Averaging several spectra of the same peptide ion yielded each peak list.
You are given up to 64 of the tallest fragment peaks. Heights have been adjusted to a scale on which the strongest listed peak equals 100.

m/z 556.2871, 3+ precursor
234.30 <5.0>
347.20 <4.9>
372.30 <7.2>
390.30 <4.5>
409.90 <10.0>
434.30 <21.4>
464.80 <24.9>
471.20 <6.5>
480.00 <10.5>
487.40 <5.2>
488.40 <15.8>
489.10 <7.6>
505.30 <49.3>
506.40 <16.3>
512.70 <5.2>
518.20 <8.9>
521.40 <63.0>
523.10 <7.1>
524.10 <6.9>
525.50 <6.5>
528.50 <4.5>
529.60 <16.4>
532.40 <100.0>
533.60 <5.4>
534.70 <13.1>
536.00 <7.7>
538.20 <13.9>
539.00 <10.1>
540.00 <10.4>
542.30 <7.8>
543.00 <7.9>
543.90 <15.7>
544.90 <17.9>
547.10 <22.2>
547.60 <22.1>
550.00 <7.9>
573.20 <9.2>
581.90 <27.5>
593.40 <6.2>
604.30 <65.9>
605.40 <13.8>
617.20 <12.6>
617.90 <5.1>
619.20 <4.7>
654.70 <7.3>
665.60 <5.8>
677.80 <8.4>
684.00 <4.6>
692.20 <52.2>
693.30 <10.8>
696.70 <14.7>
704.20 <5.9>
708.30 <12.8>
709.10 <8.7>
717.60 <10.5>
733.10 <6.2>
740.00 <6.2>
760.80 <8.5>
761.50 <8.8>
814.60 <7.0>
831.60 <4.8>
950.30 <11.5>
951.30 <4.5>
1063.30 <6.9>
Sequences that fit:
1. LC[+57.0215]DFGVSGNLVASISK, probability 99%
PTMs: carbamidomethylation on C2 | Bonds covered: 11 of 15 | Protein: Protein kinase wis1 (wis1, P33886) | Organism: Schizosaccharomyces pombe
Fragment annotation: 234.30 is y2 | 347.20 is y3 | 434.30 is y4 | 505.30 is y5 | 604.30 is y6 | 831.60 is y8 | 488.40 is y10²⁺ | 538.20 is y11²⁺ | 536.00 is b4 | 593.40 is b5 | 692.20 is b6 | 950.30 is b9 | 1063.30 is b10 | 532.40 is b10²⁺ | 581.90 is b11²⁺ | 617.20 is b12²⁺ | 760.80 is b15²⁺ | 518.20 is b4-H2O | 409.90 is b8-H2O²⁺ | 708.30 is b14-H2O²⁺ | 717.60 is b14²⁺ or y7 | 506.40 is y5 13C | 605.40 is y6 13C | 693.30 is b6 13C | 951.30 is b9 13C

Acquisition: Species of origin: Schizosaccharomyces pombe. These are CID spectra. Fragment m/z values are accurate only to about 0.5.